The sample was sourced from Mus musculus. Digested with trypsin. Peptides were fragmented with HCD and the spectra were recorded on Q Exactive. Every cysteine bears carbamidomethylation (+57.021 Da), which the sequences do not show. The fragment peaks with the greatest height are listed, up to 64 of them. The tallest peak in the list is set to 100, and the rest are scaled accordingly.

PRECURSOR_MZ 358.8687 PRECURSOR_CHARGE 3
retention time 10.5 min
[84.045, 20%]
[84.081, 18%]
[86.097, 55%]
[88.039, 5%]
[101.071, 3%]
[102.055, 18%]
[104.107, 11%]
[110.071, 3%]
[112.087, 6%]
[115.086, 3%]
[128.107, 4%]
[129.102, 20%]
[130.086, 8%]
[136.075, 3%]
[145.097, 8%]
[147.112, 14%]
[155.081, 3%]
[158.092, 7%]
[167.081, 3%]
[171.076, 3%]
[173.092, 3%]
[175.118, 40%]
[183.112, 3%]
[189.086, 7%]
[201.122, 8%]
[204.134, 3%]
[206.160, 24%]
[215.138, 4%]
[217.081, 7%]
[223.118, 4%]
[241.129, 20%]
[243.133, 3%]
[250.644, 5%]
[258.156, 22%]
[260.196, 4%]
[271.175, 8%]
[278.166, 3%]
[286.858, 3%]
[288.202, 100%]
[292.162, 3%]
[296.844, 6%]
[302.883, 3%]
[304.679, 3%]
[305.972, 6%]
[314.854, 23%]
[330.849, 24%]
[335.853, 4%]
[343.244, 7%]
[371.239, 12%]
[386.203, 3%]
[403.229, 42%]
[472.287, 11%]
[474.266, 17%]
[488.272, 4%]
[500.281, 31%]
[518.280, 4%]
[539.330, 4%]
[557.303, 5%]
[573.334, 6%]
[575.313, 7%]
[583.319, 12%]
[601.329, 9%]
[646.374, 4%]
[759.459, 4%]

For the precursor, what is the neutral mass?
1073.584 Da, i.e. (m/z − 1.00728) × 3.

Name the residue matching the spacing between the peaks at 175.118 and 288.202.
The residue matching the gap of 113.084 is leucine or isoleucine (L/I), residue mass 113.084.

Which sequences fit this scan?
TRLETADLR - very high, 99%

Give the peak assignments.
{"imm. E-H2O": 84.045, "imm. L/I": 86.097, "imm. D": 88.039, "imm. E": 102.055, "imm. R-NH3": 112.087, "int. TA-CO": 145.097, "int. TA-H2O": 155.081, "y1-NH3": 158.092, "int. TA": 173.092, "y1": 175.118, "int. LE-CO": 215.138, "b2-NH3": 241.129, "int. LE": 243.133, "b4²⁺": 250.644, "b2": 258.156, "y2-NH3": 271.175, "y2": 288.202, "b5-H2O²⁺": 292.162, "a3": 343.244, "b3": 371.239, "y3-NH3": 386.203, "y3": 403.229, "a4": 472.287, "y4": 474.266, "b4": 500.281, "y5-H2O": 557.303, "a5": 573.334, "y5": 575.313, "b5-H2O": 583.319, "b5": 601.329}

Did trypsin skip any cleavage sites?
1 (after R2).